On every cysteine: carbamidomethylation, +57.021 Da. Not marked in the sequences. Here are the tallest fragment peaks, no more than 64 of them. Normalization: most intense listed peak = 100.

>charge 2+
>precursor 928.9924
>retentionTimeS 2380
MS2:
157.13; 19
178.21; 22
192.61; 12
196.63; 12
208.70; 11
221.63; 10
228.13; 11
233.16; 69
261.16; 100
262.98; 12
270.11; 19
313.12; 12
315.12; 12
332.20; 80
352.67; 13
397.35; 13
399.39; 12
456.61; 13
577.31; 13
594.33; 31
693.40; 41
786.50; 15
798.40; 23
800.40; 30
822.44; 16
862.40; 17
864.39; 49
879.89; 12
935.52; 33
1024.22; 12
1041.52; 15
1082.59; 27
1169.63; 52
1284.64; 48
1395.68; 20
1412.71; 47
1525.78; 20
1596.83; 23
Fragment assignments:
594.33 → y5
693.40 → y6 +V
822.44 → y7 +E
935.52 → y8 +L
1082.59 → y9 +F
1169.63 → y10 +S
1284.64 → y11 +D
1412.71 → y12 +Q
1525.78 → y13 +I
1596.83 → y14 +A
261.16 → b2 +FL
332.20 → b3 +A
577.31 → y5-17
1395.68 → y12-17
233.16 → a2
Match: FLAIQDSFLEVGSFRK
Assignment confidence: secure, 99%
Not ruled out: nothing close
Modifications: none
Molecular formula: C87H133N21O24
Theoretical neutral mass: 1855.9832 Da
Mass error: -7.0 ppm
Share of listed intensity explained: 62%
Backbone bonds with an ion: 10 of 15
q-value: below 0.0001
From protein: DNA mismatch repair protein MutS domain protein (Fjoh_2913, A5FFT2)
Position in protein: 80-95
Protein's organism: Flavobacterium johnsoniae

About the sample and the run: Organism: Flavobacterium johnsoniae UW101. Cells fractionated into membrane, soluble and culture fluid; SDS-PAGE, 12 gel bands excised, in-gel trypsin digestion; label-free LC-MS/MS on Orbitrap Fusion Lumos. Recorded for this sample: strain: UW101; material: soluble fraction; extract: SDS-PAGE gel bands, trypsin digest. The protease used was trypsin. Tandem mass spectra were obtained on Orbitrap Fusion Lumos.